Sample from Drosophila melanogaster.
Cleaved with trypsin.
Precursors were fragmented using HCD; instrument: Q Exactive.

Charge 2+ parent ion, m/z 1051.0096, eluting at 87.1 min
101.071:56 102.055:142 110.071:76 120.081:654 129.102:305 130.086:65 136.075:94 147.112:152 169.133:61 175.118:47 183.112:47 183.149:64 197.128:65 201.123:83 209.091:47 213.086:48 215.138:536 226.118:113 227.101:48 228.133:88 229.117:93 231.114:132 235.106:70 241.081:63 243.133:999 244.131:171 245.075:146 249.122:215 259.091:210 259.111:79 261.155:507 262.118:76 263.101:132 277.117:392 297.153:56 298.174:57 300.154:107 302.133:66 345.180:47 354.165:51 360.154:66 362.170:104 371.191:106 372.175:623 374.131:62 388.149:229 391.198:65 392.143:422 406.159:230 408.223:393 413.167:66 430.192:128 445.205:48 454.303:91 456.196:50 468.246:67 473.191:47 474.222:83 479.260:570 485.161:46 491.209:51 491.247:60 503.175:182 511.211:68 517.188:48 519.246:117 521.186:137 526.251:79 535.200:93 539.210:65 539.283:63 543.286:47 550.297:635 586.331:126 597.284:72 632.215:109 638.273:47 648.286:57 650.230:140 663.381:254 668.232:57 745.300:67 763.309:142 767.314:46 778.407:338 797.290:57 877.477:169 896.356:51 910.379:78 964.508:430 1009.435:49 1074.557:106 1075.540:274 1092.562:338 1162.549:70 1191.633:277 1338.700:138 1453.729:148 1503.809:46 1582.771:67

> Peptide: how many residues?
Length: 18 residues.

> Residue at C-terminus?
Lysine, i.e. K.

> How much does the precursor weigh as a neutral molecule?
A neutral mass of 2100.005 Da follows from (m/z − 1.00728) × 2.

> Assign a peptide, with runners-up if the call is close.
IEEFEDFVQSVDIAAFNK
How sure: very high

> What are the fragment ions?
101.071: imm Q | 102.055: imm E | 120.081: imm F | 129.102: y1-H2O | 130.086: y1-NH3 | 147.112: y1 | 201.123: int DI-CO | 215.138: a2 | 228.133: int VQ | 229.117: int DI | 235.106: int DF-CO | 241.081: int EE-H2O | 243.133: b2 | 244.131: y2-NH3 | 245.075: int ED | 249.122: int EF-CO | 259.091: int EE | 261.155: y2 | 262.118: int FN | 263.101: int DF | 277.117: int EF | 300.154: int DIA | 302.133: int SVD | 354.165: b3-H2O | 362.170: int DFV | 371.191: int DIAA | 372.175: b3 | 374.131: int FED-H2O | 388.149: int EEF-H2O | 391.198: y3-NH3 | 392.143: int FED | 406.159: int EEF | 408.223: y3 | 430.192: int QSVD | 479.260: y4 | 491.209: int EDFV | 491.247: a4 | 519.246: b4 | 521.186: int EFED | 535.200: int EEFE | 539.210: int FEDF | 550.297: y5 | 648.286: b5 | 663.381: y6 | 745.300: b6-H2O | 763.309: b6 | 778.407: y7 | 877.477: y8 | 910.379: b7 | 964.508: y9 | 1074.557: y10-H2O | 1075.540: y10-NH3 | 1092.562: y10 | 1191.633: y11 | 1338.700: y12 | 1453.729: y13 | 1582.771: y14

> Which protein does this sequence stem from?
Probable elongation factor 1-beta (eEF1beta, O96827), residues 204 to 221.

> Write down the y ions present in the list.
y1, y2, y3, y4, y5, y6, y7, y8, y9, y10, y11, y12, y13 and y14.

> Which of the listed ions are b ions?
b2, b3, b4, b5, b6 and b7.

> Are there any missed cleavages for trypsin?
None.